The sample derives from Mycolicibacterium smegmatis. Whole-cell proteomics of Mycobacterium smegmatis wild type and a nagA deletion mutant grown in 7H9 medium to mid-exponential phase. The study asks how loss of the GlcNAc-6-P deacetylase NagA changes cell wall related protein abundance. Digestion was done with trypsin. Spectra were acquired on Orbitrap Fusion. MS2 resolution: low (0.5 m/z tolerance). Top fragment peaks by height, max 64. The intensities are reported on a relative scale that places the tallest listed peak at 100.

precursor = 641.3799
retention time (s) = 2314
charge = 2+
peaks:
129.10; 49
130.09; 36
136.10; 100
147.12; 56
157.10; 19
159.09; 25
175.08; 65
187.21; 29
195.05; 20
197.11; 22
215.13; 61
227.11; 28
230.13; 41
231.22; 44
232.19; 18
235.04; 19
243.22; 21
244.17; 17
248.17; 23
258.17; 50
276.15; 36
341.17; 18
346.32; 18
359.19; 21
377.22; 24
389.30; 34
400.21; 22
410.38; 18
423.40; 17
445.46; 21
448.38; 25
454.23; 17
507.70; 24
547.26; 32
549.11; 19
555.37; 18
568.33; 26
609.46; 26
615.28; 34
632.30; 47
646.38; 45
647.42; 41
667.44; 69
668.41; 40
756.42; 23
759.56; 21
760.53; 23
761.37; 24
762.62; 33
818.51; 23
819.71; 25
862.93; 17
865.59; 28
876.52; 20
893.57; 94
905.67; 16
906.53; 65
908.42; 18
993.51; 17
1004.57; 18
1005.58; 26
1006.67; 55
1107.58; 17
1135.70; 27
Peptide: RAQVLVPELEK [firm]
PTMs: none
Formula: C57H100N16O17
Calculated monoisotopic mass: 1280.7452 Da
Explained intensity: 31%
Bonds covered: 5 of 10
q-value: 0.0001
From protein: assimilatory sulfite reductase (ferredoxin) (MSMEI_4414, I7FQ98)
Position in protein: 448-458
Taxon: Mycolicibacterium smegmatis
Assignments:
129.10 a1
147.12 y1
258.17 y2-18
276.15 y2
389.30 y3
568.33 b5
615.28 y5
632.30 precursor-18^2+
667.44 b6
668.41 b6 isotope
876.52 b8-17
893.57 b8
1006.67 b9
1135.70 b10